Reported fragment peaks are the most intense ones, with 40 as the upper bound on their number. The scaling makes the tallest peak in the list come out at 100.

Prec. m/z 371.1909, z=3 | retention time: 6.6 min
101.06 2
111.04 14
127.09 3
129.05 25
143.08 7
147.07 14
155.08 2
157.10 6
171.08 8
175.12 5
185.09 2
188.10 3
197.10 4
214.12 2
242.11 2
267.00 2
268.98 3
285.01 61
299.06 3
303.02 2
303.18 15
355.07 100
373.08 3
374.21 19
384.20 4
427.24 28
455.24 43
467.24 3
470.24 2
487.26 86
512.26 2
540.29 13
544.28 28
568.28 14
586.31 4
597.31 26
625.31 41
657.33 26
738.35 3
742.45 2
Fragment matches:
* 175.12 = y1 +R
* 303.18 = y3 +GA
* 374.21 = y4 +A
* 487.26 = y5 +P[Oxidation]
* 544.28 = y6 +G
* 657.33 = y7 +P[Oxidation]
* 384.20 = b4
* 455.24 = b5 +A
* 568.28 = b6 +P[Oxidation]
* 625.31 = b7 +G
* 738.35 = b8 +P[Oxidation]
* 470.24 = y5-NH3
* 197.10 = b2-NH3
* 427.24 = a5
* 540.29 = a6
* 597.31 = a7
* 143.08 = internal-P[Oxidation]G-CO
* 157.10 = internal-AP[Oxidation]-CO
* 171.08 = internal-P[Oxidation]G
* 185.09 = internal-AP[Oxidation]
* 242.11 = internal-P[Oxidation]GA
Peptide candidates: {"GRP[Oxidation]GAP[Oxidation]GP[Oxidation]AGAR": "70%"}
Measured neutral mass: 1110.551 Da

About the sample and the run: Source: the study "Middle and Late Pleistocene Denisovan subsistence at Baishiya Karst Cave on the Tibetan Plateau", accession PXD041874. Conditions of this sample: material: bone; setting: modern reference specimen. Proteolysis: trypsin. The experiment used Orbitrap Exploris 480 as its mass spectrometer.